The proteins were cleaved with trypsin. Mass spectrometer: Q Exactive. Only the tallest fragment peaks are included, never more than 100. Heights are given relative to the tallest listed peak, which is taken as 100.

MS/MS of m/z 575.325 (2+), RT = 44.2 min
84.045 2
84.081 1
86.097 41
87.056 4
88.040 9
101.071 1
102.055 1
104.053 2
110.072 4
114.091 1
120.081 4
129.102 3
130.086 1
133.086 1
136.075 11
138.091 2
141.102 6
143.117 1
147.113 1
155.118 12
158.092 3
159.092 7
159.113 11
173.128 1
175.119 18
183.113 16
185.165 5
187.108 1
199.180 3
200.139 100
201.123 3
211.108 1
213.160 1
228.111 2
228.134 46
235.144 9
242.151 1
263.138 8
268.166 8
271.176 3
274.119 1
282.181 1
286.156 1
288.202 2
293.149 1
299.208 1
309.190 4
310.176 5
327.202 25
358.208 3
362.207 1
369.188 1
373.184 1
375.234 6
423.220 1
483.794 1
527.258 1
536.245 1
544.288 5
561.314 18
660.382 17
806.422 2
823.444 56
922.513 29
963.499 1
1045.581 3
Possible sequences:
1) NLVYVWSLR	99%
Mods: none
Calculated monoisotopic mass: 1148.6342 Da
Intensity explained: 83%
Backbone bonds with an ion: 7 of 8
Neutral mass: 1148.635 Da
Interpreted peaks: 86.097 = L/I immonium, 87.056 = a1, 136.075 = Y immonium, 158.092 = y1-NH3, 159.092 = W immonium, 173.128 = SL-CO internal, 175.119 = y1, 183.113 = SL-H2O internal, 185.165 = LV-CO internal, 200.139 = a2, 201.123 = SL internal, 211.108 = b2-NH3, 213.160 = LV internal, 228.134 = b2, 235.144 = VY-CO internal, 263.138 = VY internal, 271.176 = y2-NH3, 274.119 = WS internal, 286.156 = VW internal, 288.202 = y2, 299.208 = a3, 309.190 = b3-H2O, 310.176 = b3-NH3, 327.202 = b3, 358.208 = y3-NH3, 362.207 = VYV internal, 373.184 = VWS internal, 375.234 = y3, 544.288 = y4-NH3, 561.314 = y4, 660.382 = y5, 806.422 = y6-NH3, 823.444 = y6, 922.513 = y7